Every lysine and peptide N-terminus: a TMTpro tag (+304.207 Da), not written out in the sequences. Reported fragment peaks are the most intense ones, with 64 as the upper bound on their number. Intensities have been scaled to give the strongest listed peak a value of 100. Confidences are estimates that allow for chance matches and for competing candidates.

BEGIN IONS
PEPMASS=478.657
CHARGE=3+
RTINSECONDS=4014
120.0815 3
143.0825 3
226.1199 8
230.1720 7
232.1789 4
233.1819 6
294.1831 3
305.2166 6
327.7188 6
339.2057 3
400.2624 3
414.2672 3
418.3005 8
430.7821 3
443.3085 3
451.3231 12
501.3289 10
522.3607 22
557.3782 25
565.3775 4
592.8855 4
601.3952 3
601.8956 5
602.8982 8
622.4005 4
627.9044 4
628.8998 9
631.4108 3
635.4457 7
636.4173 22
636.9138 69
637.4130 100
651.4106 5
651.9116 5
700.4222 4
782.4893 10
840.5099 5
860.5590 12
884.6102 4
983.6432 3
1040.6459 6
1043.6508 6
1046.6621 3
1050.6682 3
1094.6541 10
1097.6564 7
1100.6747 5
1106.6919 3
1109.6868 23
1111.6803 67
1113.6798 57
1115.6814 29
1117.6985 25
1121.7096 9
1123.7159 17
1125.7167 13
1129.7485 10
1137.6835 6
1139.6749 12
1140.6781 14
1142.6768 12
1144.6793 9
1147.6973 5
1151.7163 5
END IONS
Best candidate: IRPQLAK
Assignment confidence: fairly high
PTMs: only the fixed ones | Molecular formula: C53[13C]14H118N14[15N]4O15 | Explained intensity: 15% | Backbone bonds with an ion: 5 of 6 | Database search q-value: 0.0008 | Protein: Kinesin-like protein KIF21A (Kif21a, Q9QXL2) | Location: 16-22 | Order taken from the database: P3-Q4
Fragment assignments: 305.2166 -> whole tag, 327.7188 -> b3-NH3++, 400.2624 -> b4++, 418.3005 -> b1, 430.7821 -> y5++, 451.3231 -> y1, 522.3607 -> y2, 557.3782 -> b2-NH3, 635.4457 -> y3, 782.4893 -> b4-NH3, 860.5590 -> y5, 983.6432 -> b6

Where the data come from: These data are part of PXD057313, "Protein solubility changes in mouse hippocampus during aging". The sample was taken from Mus musculus. Hippocampal tissue fractions run on short gels, in-gel trypsin digestion, TMT18-plex labelling, pooled, basic pH RP fractionation, nano C18 90 min gradient LC-MS/MS on Orbitrap Exploris 480, data-dependent HCD. Conditions of this sample: run type: fraction series; material: hippocampus; fraction: 15. Digestion protease: trypsin. Fragmentation: HCD; instrument: Orbitrap Exploris 480.